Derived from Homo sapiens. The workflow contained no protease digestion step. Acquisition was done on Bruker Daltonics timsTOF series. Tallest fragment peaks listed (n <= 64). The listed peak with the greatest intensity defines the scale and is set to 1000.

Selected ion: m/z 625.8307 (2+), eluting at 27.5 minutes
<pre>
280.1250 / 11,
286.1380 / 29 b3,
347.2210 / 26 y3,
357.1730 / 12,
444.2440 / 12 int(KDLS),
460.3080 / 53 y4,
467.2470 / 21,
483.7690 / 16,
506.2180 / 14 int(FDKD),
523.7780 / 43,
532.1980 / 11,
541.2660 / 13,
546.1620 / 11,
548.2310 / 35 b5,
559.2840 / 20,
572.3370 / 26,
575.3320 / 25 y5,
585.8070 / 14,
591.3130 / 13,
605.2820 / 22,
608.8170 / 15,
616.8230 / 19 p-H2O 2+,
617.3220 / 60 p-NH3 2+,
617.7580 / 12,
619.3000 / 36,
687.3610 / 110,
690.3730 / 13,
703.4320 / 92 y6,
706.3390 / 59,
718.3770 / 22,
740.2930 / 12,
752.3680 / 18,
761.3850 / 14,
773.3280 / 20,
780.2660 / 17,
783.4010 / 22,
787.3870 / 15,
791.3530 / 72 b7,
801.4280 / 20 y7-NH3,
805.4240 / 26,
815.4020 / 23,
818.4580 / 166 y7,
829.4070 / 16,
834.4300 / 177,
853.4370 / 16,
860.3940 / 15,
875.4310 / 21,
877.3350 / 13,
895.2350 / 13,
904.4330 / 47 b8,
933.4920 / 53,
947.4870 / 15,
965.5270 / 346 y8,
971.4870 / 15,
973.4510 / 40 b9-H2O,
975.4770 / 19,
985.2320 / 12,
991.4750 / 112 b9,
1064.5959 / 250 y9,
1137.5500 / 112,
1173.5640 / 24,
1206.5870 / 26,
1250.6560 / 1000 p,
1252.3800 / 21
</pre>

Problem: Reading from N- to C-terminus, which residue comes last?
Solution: L/I (leucine or isoleucine).

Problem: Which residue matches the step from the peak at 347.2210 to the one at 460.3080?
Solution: The separation is 113.0870, consistent with leucine or isoleucine (L/I) at residue mass 113.0841.

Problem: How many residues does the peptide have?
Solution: Its length is 11 residues.

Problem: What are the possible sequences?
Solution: GEVFDKDLSKL (very high)

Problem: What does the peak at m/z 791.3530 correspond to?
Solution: m/z 791.3530 is b7: the first 7 residues (GEVFDKD), charge 1+.

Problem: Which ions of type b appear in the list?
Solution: b3, b5, b7, b8 and b9.